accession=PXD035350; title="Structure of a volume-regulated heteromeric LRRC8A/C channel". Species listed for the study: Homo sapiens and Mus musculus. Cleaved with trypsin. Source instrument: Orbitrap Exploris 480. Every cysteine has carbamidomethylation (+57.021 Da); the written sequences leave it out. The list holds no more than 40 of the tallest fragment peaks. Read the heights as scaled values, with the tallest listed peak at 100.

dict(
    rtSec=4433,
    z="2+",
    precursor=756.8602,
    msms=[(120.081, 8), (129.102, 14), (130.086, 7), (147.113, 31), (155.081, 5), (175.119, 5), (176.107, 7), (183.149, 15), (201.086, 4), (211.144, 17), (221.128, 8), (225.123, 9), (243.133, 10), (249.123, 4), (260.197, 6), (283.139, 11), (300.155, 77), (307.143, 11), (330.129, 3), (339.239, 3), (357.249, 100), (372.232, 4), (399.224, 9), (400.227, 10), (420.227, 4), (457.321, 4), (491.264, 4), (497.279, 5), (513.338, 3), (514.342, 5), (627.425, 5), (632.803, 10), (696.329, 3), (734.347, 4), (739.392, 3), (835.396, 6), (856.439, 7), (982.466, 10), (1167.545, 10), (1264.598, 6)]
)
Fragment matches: {"y1": 147.113, "y1-H2O": 129.102, "y2": 307.143, "PGQ internal": 283.139, "y11(2+)": 632.803, "y10": 1167.545, "y8": 982.466, "immonium F": 120.081, "a2": 221.128, "y1-NH3": 130.086, "y7": 835.396, "y11": 1264.598, "y6": 734.347, "y4": 491.264, "y3": 420.227, "b2": 249.123}
Best hit: FTPGQFTNEALCK
Estimated confidence: 0.99
PTMs: only the fixed ones
Formula: C67H101N17O21S
Calculated mass: 1511.7079 Da
Mass error: -1.3 ppm
Cleavages seen: 9 of 12
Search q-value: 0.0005
Source protein: Nuclear pore complex protein Nup160 (NUP160, Q12769)
Residues: 462-474
Observed mass: 1511.706 Da
Order not shown by the fragments: F1-T2, G4-Q5, N8-E9